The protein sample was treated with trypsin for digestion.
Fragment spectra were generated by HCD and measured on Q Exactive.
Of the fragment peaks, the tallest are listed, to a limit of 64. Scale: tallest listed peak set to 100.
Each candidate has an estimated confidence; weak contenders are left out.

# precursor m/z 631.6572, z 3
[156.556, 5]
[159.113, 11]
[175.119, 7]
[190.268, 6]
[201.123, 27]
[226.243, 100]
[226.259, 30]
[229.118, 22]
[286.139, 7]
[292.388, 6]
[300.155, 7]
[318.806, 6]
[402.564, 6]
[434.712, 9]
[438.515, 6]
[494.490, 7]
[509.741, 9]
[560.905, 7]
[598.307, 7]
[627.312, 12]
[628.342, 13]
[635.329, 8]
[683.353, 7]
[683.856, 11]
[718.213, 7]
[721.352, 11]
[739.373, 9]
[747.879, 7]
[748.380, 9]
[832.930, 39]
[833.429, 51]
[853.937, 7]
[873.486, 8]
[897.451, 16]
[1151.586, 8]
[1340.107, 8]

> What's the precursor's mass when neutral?
1891.950 Da, from (m/z − 1.00728) × 3.

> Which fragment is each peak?
175.119 [y1]; 873.486 [y7]; 1151.586 [y9]; 683.353 [y11++]; 747.879 [y12++]; 832.930 [y14++]; 897.451 [y15++]; 229.118 [b2]; 286.139 [b3]; 628.342 [y5-NH3]; 739.373 [y12-NH3++]; 201.123 [a2]; 300.155 [internal EGL]; 683.856 [y11++ M+1]; 748.380 [y12++ M+1]; 833.429 [y14++ M+1]

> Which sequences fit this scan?
VEGLETLDYLDNLKDR
Certainty: very high
Lower-ranked matches: none in contention

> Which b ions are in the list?
b2 and b3.

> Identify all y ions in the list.
y1, y7, y9, y11, y12, y14 and y15.